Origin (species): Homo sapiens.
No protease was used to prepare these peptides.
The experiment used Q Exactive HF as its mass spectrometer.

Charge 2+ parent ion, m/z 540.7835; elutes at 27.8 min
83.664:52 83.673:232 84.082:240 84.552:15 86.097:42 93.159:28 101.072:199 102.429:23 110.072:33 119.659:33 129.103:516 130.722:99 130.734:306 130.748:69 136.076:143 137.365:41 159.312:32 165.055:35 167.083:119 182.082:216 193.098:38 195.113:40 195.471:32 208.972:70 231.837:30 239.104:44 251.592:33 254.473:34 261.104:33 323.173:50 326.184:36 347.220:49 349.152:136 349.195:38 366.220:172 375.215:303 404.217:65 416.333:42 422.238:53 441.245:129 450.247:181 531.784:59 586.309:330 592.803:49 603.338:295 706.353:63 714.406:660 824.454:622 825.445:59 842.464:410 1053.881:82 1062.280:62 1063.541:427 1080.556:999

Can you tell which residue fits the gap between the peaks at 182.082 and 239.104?
The gap equals 57.022 and corresponds to glycine (G), which has a residue mass of 57.021.

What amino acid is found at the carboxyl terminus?
Tyrosine, written Y.

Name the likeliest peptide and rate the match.
RAFPNKQGY [0.99]

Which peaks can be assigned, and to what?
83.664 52 unassigned
83.673 232 unassigned
84.082 240 Imm-K-NH3
84.552 15 unassigned
86.097 42 unassigned
93.159 28 unassigned
101.072 199 Imm-Q
102.429 23 unassigned
110.072 33 unassigned
119.659 33 unassigned
129.103 516 unassigned
130.722 99 unassigned
130.734 306 unassigned
130.748 69 unassigned
136.076 143 Imm-Y
137.365 41 unassigned
159.312 32 unassigned
165.055 35 unassigned
167.083 119 unassigned
182.082 216 y1
193.098 38 unassigned
195.113 40 unassigned
195.471 32 unassigned
208.972 70 unassigned
231.837 30 unassigned
239.104 44 y2
251.592 33 unassigned
254.473 34 unassigned
261.104 33 unassigned
323.173 50 unassigned
326.184 36 unassigned
347.220 49 a3
349.152 136 y3-H2O
349.195 38 b6-NH3^2+
366.220 172 unassigned
375.215 303 b3
404.217 65 unassigned
416.333 42 unassigned
422.238 53 unassigned
441.245 129 b8-H2O^2+
450.247 181 b8^2+
531.784 59 parent-H2O^2+
586.309 330 b5
592.803 49 unassigned
603.338 295 unassigned
706.353 63 y6
714.406 660 b6
824.454 622 b7-H2O
825.445 59 b7-NH3
842.464 410 b7
1053.881 82 unassigned
1062.280 62 unassigned
1063.541 427 unassigned
1080.556 999 parent

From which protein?
Mitotic checkpoint protein BUB3 (BUB3, O43684), residues 186 to 194.